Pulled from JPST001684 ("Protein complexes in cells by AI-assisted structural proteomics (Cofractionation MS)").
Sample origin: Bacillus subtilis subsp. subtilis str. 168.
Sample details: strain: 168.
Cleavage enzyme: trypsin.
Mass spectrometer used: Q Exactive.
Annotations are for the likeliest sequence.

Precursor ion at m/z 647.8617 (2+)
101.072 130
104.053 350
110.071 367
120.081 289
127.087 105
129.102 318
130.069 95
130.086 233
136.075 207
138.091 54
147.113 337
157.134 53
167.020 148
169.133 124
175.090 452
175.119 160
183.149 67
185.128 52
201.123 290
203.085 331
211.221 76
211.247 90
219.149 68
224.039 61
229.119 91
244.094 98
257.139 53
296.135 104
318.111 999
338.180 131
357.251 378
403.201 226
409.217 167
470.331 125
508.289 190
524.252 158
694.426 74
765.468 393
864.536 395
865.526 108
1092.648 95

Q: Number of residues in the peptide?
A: The peptide is 12 residues long.

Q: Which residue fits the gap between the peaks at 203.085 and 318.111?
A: The match is aspartate (D): gap 115.026, residue mass 115.027.

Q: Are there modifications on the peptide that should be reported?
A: Modifications to report: none.

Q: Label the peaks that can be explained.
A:
y(1) +K: 147.113
y(3) +PL: 357.251
y(4) +L: 470.331
y(6) +SH: 694.426
y(7) +A: 765.468
y(8) +V: 864.536
y(10) +DI: 1092.648
b(2) +MA: 203.085
b(3) +D: 318.111
y(1)-18: 129.102
y(1)-17: 130.086
a(2): 175.090
int. DI-28: 201.123
int. DI: 229.119
int. ASH: 296.135
int. ASHL: 409.217
imm(M): 104.053
imm(H): 110.071

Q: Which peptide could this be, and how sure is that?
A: MADIVASHLPLK
Match probability: 99%

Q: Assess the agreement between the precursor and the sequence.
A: The deviation from the calculated m/z of 647.8630 is -2.0 ppm.

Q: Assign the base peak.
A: m/z 318.111 = b(3); the first 3 residues (MAD), charge 1+.

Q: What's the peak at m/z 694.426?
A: The signal at m/z 694.426 corresponds to y(6), namely the last 6 residues (SHLPLK), charge 1+.